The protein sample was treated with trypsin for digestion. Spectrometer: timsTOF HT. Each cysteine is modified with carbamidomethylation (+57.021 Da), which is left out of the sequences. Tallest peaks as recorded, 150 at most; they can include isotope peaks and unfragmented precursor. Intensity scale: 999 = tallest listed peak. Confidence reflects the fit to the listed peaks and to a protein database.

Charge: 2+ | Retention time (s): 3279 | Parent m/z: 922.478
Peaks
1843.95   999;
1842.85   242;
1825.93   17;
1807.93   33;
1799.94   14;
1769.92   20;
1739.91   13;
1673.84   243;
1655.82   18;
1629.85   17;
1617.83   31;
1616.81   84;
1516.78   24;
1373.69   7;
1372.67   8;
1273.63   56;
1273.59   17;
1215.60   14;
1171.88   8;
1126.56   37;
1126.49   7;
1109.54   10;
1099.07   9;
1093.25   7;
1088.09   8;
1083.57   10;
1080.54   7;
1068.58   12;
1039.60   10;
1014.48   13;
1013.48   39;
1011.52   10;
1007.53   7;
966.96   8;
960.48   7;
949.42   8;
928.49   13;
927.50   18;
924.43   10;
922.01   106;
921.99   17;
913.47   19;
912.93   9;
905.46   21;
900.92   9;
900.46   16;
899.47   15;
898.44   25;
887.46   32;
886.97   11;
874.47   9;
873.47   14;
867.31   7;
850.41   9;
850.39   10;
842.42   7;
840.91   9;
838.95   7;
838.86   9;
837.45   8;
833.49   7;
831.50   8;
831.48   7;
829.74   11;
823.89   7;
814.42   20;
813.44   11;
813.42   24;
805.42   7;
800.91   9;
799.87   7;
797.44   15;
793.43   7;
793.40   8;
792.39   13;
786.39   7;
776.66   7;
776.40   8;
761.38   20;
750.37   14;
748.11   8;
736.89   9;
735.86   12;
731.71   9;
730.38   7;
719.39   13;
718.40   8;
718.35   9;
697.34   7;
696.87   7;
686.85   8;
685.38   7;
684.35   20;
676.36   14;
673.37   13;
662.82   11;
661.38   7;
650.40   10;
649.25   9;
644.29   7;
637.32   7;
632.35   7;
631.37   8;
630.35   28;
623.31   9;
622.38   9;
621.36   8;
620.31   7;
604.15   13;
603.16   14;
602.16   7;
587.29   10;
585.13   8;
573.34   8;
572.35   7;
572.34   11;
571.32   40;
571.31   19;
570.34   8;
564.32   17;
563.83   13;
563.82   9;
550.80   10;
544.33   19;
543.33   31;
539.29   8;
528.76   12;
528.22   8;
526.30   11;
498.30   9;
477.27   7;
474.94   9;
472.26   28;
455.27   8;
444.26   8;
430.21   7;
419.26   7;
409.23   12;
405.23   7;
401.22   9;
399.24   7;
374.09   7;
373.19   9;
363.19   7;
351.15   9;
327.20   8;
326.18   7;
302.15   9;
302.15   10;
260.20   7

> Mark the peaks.
- y2, 260.20
- internal GPF, 302.15
- a5, 444.26
- b5, 472.26
- b6, 571.32
- y6, 630.35
- y11++, 637.32
- y12++, 686.85
- b7, 718.40
- y7, 761.38
- b8, 831.48
- y16++, 886.97
- y8, 898.44
- precursor-H2O++, 913.47
- b9-H2O, 928.49
- y9, 1013.48
- y9 M+1, 1014.48
- b10, 1083.57
- y10-NH3, 1109.54
- y10, 1126.56
- y11, 1273.63
- y14, 1616.81
- y15-H2O, 1655.82
- y15, 1673.84
- precursor, 1843.95

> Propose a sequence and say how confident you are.
AVGPFVFIDHMGPSELK
Match confidence: 0.99

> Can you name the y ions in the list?
y2, y6, y7, y8, y9, y10, y11, y12, y14, y15 and y16.

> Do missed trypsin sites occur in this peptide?
None were missed.